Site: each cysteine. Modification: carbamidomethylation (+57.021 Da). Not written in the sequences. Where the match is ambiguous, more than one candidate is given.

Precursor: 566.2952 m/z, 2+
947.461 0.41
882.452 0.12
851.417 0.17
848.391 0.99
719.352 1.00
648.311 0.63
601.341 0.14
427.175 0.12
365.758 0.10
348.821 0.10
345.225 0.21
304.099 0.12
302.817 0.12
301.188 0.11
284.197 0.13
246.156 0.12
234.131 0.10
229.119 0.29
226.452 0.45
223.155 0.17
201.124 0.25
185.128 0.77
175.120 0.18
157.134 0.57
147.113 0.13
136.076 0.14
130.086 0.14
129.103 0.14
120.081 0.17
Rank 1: ALVEAGMDVAR (prob. 99%)
Modifications: none; Chemical formula: C47H82N14O16S; Precursor mass error: +0.4 ppm; Bond coverage: 7 of 10; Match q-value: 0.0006; Order not fixed by the main ion series: A1-L2, G6-D8
Interpreted peaks: 175.120 (y1) | 246.156 (y2) | 345.225 (y3) | 648.311 (y6) | 719.352 (y7) | 848.391 (y8) | 947.461 (y9) | 185.128 (b2) | 284.197 (b3) | 157.134 (a2) | 201.124 (int(VE-CO)) | 229.119 (int(VE)) | 304.099 (int(GMD))

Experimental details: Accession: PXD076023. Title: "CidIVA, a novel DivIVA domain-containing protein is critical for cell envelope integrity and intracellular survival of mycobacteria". The sample: organism: Mycobacterium smegmatis; material: cell lysate immunoprecipitate; treatment: anti-FLAG pull-down; time: 12 h growth. The proteins were cleaved with trypsin. Mass spectrometer: orbitrap. Fragmentation method: HCD.